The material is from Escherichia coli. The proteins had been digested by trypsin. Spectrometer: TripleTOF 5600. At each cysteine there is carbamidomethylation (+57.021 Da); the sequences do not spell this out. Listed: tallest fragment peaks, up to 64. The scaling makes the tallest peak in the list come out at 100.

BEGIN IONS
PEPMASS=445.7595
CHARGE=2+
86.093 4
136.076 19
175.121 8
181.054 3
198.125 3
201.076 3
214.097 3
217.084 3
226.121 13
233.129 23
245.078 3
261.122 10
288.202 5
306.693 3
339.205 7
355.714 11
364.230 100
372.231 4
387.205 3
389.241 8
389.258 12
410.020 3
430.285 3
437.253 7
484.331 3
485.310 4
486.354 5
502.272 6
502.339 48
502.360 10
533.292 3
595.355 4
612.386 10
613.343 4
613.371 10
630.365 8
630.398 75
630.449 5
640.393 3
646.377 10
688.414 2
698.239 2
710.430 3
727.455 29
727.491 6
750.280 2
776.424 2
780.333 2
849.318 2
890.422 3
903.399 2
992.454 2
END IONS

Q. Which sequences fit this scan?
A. YPQLTIR
Estimated probability: 99%

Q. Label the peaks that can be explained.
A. 364.230 (y6^2) | 630.398 (y5) | 502.339 (y4) | 727.455 (y6) | 233.129 (a2) | 136.076 (imm Y) | 226.121 (internal-PQ) | 389.258 (y3) | 355.714 (y6-NH3^2) | 261.122 (b2) | 613.371 (y5-NH3) | 612.386 (y5-H2O) | 175.121 (y1) | 437.253 (precursor-NH3^2) | 339.205 (internal-PQL) | 502.272 (b4) | 288.202 (y2) | 372.231 (y3-NH3) | 485.310 (y4-NH3) | 198.125 (internal-PQ-CO) | 306.693 (y5-H2O^2) | 484.331 (y4-H2O) | 710.430 (y6-NH3)